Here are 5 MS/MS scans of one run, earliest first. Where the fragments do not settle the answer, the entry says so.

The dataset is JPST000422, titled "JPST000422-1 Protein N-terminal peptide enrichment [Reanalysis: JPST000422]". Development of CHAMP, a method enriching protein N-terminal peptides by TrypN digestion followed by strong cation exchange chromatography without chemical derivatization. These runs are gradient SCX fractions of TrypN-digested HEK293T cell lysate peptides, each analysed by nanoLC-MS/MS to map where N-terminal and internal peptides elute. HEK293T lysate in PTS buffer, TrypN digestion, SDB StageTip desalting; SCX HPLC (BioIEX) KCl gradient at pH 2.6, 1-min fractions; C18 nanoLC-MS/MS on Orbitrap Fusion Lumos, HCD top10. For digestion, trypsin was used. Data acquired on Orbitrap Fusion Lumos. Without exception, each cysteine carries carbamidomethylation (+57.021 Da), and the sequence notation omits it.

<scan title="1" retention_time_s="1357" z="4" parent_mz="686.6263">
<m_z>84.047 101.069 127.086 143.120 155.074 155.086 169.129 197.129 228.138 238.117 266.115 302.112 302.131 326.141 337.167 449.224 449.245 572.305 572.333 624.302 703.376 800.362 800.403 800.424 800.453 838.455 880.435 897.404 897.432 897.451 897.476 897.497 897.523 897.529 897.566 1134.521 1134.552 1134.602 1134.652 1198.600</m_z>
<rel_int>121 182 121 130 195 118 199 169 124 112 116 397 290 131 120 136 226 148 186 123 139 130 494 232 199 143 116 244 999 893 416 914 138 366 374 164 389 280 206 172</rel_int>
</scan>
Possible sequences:
1) AVQGGGATPVVGAVQGPVPGM[Oxidation]PPMTQAPR 60%
Annotated peaks:
ion	m/z
y8	897.451
y7	800.403
int. PGM[Oxidation]	302.112
y11-CH4SO	1134.552
imm Q	101.069
y11	1198.600
y5	572.305
b10	838.455
y6	703.376
y8^2+	449.224
a2	143.120
b8-H2O	624.302
imm Q-NH3	84.047
y8-NH3	880.435

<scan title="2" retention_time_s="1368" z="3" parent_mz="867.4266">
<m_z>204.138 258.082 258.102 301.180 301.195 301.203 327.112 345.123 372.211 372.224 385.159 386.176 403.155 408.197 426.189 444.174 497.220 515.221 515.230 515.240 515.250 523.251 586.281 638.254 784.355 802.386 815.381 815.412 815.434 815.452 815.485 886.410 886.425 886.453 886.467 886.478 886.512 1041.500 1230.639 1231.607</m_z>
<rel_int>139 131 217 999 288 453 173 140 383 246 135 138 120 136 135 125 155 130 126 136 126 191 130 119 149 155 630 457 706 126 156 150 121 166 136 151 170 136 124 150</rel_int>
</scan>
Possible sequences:
1) TEDSGLAAGPPEAAGENFAPCSVAPGK 60%
Annotated peaks:
ion	m/z
y3	301.180
y8	815.412
y4	372.224
int. PPEAAG	523.251
int. PCS-H2O	327.112
y9	886.453
b9	802.386
b9-H2O	784.355
int. PCS	345.123
y2	204.138
y8^2+	408.197
int. PCSVA	515.230

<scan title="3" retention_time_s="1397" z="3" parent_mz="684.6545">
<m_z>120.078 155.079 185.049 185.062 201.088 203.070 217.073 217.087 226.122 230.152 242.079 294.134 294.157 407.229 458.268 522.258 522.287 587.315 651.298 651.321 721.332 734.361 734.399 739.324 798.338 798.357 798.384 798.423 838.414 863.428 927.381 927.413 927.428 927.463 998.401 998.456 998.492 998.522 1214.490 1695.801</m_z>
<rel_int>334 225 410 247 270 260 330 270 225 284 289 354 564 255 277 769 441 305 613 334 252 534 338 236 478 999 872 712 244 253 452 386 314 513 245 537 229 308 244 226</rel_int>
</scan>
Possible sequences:
1) DSGPPPSTVSEAEFEDIM[Oxidation]K 99%
Monoisotopic mass: 2050.9041 Da
Annotated peaks:
ion	m/z
y6	798.357
y4	522.258
y5	651.298
y2	294.157
y8	998.456
y6-CH4SO	734.361
y7	927.413
imm F	120.078
b3-H2O	242.079
y2-CH4SO	230.152
y4-CH4SO	458.268
int. EA	201.088
b2	203.070
y3	407.229
b8-H2O	721.332
b2-H2O	185.062
b9	838.414
y10	1214.490
b8	739.324
y15	1695.801
int. GP	155.079

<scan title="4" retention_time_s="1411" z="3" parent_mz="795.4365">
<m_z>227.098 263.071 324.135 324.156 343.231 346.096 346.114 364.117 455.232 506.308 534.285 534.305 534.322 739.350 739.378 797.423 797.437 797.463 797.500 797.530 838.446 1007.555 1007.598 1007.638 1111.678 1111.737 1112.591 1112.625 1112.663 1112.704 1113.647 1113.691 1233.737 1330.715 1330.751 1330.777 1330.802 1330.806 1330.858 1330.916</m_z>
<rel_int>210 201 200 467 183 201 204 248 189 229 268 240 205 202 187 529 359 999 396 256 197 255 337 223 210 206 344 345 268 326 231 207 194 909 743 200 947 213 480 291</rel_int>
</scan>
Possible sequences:
1) SEPAAEEGALVPPEPIPGTAQPVK 60%
Annotated peaks:
ion	m/z
y8	797.463
y13	1330.751
y10	1007.598
y3	343.231

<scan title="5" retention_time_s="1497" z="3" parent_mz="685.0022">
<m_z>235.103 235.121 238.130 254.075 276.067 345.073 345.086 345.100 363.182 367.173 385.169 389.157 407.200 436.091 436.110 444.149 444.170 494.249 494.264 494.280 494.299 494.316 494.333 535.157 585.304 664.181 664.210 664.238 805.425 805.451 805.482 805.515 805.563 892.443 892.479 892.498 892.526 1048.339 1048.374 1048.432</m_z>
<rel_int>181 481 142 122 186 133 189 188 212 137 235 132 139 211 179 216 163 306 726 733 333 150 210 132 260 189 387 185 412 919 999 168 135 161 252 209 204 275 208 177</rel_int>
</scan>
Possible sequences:
1) DCCVEPGTELSPTLPHQL 90%
Monoisotopic mass: 2051.9292 Da
Annotated peaks:
ion	m/z
y7	805.451
y4	494.280
b5	664.210
int. EPGT	385.169
int. PHQ	363.182
b3	436.091
y8	892.498
b9	1048.374
b2	276.067
int. CVE	389.157
b4	535.157